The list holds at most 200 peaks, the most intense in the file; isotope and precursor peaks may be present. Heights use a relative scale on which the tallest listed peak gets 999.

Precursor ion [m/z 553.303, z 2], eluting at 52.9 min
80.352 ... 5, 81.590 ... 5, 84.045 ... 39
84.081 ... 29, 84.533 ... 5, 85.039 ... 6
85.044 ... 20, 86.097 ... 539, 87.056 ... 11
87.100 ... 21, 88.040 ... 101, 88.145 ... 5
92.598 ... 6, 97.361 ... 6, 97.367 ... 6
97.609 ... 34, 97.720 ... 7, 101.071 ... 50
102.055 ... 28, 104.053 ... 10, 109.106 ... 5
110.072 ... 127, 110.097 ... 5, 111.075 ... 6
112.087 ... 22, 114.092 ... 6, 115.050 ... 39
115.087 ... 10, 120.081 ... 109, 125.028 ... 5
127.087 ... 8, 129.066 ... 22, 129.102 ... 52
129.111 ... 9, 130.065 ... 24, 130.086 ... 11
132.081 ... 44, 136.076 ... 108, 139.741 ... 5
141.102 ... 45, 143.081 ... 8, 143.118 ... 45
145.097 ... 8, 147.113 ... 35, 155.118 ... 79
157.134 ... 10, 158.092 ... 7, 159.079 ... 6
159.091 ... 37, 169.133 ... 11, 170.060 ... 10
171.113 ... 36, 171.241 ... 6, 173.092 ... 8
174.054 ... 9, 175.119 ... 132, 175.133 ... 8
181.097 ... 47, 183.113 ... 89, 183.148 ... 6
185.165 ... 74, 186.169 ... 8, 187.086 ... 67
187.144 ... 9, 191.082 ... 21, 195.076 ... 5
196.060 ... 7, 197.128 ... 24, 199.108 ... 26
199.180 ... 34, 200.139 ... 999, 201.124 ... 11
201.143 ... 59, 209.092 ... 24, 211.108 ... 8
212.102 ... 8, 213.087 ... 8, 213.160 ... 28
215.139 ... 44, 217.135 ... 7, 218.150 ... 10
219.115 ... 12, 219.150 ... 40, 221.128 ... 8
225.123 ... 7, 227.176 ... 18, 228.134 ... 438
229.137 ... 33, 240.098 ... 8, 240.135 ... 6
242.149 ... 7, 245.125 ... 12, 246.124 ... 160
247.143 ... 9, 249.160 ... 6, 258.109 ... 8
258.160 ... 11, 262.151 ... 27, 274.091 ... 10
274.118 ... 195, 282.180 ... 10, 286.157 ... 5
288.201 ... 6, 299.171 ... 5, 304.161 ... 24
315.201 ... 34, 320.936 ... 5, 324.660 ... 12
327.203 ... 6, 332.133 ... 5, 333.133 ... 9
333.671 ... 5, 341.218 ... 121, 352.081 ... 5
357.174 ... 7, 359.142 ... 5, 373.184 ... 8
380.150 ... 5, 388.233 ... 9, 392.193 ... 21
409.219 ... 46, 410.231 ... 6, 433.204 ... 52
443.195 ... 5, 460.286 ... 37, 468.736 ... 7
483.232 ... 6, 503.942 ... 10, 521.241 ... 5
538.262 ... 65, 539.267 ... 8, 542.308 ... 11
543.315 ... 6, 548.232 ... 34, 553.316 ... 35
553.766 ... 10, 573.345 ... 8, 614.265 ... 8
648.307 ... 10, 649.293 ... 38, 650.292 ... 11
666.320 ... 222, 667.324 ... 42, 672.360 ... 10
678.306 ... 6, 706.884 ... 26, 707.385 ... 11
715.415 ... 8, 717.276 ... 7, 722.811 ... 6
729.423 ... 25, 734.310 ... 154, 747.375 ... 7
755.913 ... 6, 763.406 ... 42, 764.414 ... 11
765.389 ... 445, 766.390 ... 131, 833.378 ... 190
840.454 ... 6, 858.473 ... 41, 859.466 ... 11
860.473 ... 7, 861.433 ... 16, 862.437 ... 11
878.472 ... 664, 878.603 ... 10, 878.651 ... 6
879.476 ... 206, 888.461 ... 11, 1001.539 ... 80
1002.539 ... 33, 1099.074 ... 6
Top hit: NIIVQEFSR 0.99
Chemical formula: C49H80N14O15
Bond coverage: 7 of 8
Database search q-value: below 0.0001
Protein match: Antifreeze protein, type I (Pden_2948, A1B688)
Organism: Paracoccus denitrificans
Peak assignments: [(84.045, "E-H2O immonium"), (86.097, "L/I immonium"), (87.056, "a1"), (87.100, "L/I immonium iso1"), (101.071, "Q immonium"), (102.055, "E immonium"), (112.087, "R-NH3 immonium"), (120.081, "F immonium"), (158.092, "y1-NH3"), (175.119, "y1"), (185.165, "IV-CO internal"), (186.169, "IV-CO internal iso1"), (199.180, "II-CO internal"), (200.139, "a2"), (201.143, "a2 iso1"), (211.108, "b2-NH3"), (213.160, "IV internal"), (227.176, "II internal"), (228.134, "b2"), (229.137, "b2 iso1"), (240.098, "QE-H2O internal"), (245.125, "y2-NH3"), (258.109, "QE internal"), (262.151, "y2"), (324.660, "y5-H2O++"), (341.218, "b3"), (357.174, "VQE internal"), (392.193, "y3-NH3"), (409.219, "y3"), (538.262, "y4"), (539.267, "y4 iso1"), (648.307, "y5-H2O"), (649.293, "y5-NH3"), (650.292, "y5-NH3 iso1"), (666.320, "y5"), (667.324, "y5 iso1"), (747.375, "y6-H2O"), (765.389, "y6"), (766.390, "y6 iso1"), (878.472, "y7"), (879.476, "y7 iso1")]

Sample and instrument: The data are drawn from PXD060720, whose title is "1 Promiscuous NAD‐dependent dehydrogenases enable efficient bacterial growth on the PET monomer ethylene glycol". Organism(s): Paracoccus denitrificans SD1. The sample: material: cells. The protein sample was treated with trypsin for digestion. The fragmentation method was HCD, and the measurements were made on Orbitrap Exploris 480.